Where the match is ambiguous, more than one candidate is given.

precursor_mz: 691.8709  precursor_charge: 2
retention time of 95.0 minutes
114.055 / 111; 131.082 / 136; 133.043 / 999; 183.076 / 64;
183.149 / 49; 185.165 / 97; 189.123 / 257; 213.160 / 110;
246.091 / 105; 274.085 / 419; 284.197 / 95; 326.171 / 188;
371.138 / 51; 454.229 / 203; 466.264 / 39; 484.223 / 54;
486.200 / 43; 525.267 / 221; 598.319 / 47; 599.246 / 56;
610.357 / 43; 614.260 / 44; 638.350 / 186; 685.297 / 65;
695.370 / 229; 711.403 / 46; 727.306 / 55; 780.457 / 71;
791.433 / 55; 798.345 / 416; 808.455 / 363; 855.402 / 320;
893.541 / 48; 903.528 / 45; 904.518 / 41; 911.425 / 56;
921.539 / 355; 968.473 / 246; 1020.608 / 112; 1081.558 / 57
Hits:
1) (ac)-AC(cam)PLDQAIGLLVA - 99%
Mods: acetylation on the N-terminus and carbamidomethylation on C2
Chemical formula: C61H103N15O19S
Monoisotopic mass: 1381.7275 Da
Explained intensity: 57%
Backbone bonds with an ion: 9 of 12
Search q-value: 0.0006
Source protein: Protein S100-A6 (S100a6, P14069)
Residues: 2-14
Residues the ladder does not order: G9-L11, V12-A13
Matched peaks: 114.055 = b1, 133.043 = imm C(cam), 189.123 = y2, 246.091 = a2, 274.085 = b2, 284.197 = y3-H2O, 326.171 = int PLD, 371.138 = b3, 454.229 = int PLDQ, 484.223 = b4, 486.200 = int C(cam)PLD, 525.267 = int PLDQA, 599.246 = b5, 638.350 = int PLDQAI, 727.306 = b6, 798.345 = b7, 911.425 = b8

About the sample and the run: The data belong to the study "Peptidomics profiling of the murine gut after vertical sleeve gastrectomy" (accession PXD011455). The specimen is from Mus musculus. The sample: extract: 80% acetonitrile supernatant, HLB solid phase extraction, reduced and alkylated peptides. Sample preparation did not include digestion with a protease. Mass spectrometer: Q Exactive.